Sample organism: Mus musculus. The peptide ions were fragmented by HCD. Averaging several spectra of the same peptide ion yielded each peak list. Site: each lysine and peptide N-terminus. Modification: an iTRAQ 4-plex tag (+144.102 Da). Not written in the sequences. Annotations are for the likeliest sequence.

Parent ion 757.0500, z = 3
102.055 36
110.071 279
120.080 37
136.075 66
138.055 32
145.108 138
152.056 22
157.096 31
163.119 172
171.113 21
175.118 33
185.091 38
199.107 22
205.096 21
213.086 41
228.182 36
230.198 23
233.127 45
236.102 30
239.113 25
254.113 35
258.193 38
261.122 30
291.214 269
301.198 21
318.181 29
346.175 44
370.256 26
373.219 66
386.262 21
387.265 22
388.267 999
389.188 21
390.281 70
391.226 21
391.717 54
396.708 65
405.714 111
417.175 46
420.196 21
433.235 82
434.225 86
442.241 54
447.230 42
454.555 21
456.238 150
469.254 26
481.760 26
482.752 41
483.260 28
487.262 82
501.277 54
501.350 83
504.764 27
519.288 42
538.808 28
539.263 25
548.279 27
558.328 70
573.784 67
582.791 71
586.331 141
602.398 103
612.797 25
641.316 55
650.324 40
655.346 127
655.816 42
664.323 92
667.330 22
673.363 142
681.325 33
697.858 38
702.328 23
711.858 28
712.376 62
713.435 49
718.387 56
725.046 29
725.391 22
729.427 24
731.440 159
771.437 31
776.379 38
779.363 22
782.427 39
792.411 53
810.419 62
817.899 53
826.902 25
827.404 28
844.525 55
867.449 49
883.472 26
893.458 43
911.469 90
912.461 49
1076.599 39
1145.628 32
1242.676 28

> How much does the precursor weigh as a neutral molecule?
Neutral mass: 2268.128 Da; formula: (m/z − 1.00728) × 3.

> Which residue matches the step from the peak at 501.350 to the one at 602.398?
The distance between the peaks is 101.048, which fits the residue mass of threonine (T), 101.048.

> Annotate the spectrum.
102.055 [E immonium], 110.071 [H immonium], 136.075 [Y immonium], 145.108 [cleaved tag], 157.096 [int. PS-28], 171.113 [int. TP-28], 185.091 [int. PS], 199.107 [int. TP], 230.198 [a1], 239.113 [int. HT], 258.193 [b1], 291.214 [y1], 370.256 [y2-18], 373.219 [b2], 388.267 [y2], 396.708 [b6-18(2+)], 405.714 [b6(2+)], 447.230 [b7-18(2+)], 456.238 [b7(2+)], 469.254 [b3-18], 487.262 [b3], 501.350 [y3], 504.764 [b8(2+)], 538.808 [y8-98(2+)], 548.279 [b9(2+)], 558.328 [a4], 582.791 [b10-98(2+)], 586.331 [b4], 602.398 [y4], 655.346 [b5-18], 664.323 [b11-98(2+)], 673.363 [b5], 713.435 [y5-18], 731.440 [y5], 782.427 [a6], 792.411 [b6-18], 810.419 [b6], 844.525 [y6], 883.472 [a7], 893.458 [b7-18], 911.469 [b7], 912.461 [b7 13C], 1076.599 [y8-98]

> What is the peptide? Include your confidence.
  LDNVSHTPSS[+79.9663]YIETLPK, very likely
  LDNVSHTPS[+79.9663]SYIETLPK, long shot
Same sequence; the site is what is uncertain.

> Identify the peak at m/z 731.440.
Peak at m/z 731.440, assigned y5: the last 5 residues (ETLPK), charge 1+.

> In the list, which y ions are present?
y1, y2, y3, y4, y5 and y6.

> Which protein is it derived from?
Nucleosome assembly protein 1-like 4 (Nap1l4, Q78ZA7), residues 45 to 61.

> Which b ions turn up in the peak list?
b1, b2, b3, b4, b5, b6, b7, b8 and b9.